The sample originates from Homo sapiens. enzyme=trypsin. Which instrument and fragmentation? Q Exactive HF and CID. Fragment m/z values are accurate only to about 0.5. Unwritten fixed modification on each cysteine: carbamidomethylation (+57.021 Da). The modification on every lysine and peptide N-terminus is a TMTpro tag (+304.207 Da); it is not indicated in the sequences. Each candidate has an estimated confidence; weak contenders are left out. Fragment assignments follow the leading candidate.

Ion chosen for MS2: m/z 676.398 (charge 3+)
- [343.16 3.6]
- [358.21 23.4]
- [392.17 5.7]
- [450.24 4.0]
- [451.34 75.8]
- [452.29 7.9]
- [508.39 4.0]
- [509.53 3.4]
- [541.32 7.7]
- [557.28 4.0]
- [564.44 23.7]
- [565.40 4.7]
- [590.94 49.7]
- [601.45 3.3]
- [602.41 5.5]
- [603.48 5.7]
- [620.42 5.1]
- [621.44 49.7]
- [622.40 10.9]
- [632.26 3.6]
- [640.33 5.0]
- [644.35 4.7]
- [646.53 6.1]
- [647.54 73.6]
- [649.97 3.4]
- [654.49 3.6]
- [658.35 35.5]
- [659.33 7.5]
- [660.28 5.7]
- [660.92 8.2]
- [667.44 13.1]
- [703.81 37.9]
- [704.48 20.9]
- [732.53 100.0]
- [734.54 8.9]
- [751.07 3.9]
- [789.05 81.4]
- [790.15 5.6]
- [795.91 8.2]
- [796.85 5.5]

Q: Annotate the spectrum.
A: 732.53 -> b10++; 789.05 -> b11++; 451.34 -> y1+; 647.54 -> b8++; 621.44 -> y3+; 590.94 -> b7++; 703.81 -> b9++; 564.44 -> y2+; 622.40 -> y3+ M+1; 734.54 -> y4+; 452.29 -> y1+ M+1; 541.32 -> b6++; 603.48 -> y3-H2O+; 565.40 -> y2+ M+1; 644.35 -> b3-NH3+

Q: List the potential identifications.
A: QNNEYQVLLGIK (0.99)

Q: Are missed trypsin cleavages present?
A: None were missed.